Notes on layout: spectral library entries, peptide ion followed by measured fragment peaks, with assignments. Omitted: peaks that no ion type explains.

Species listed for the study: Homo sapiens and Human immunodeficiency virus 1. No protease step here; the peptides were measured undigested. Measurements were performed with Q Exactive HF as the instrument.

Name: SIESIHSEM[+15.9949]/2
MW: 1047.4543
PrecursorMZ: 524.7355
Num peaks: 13
84.045 2 immonium E-H2O
86.097 15 immonium L/I
102.055 5 immonium E
110.071 13 immonium H
173.129 100 a2
201.123 21 b2
467.225 4 internal-ESIH
519.187 8 y4
632.270 2 y5
719.303 8 y6
784.346 3 y7-CH4SO
830.334 7 y7-H2O
848.345 15 y7
Estimated probability: 98%

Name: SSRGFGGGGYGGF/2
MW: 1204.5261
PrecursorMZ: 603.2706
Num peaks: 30
115.050 4 internal-GG
120.081 66 immonium F
136.076 40 immonium Y
166.086 100 y1
193.097 4 internal-GY-CO
205.097 4 y2-H2O
221.092 6 internal-GY
223.108 45 y2
262.119 4 y3-H2O
278.114 6 internal-GGY
280.129 19 y3
331.172 5 b3
443.193 5 y4
507.268 5 a5
535.263 9 b5
592.283 7 b6
649.305 8 b7
706.327 11 b8
735.354 8 a9
745.339 4 b9-H2O
763.348 47 b9
898.417 54 a10
908.401 5 b10-H2O
926.412 39 b10
955.439 15 a11
965.422 11 b11-H2O
983.433 32 b11
1012.459 9 a12
1022.442 9 b12-H2O
1040.455 26 b12
Estimated probability: 99%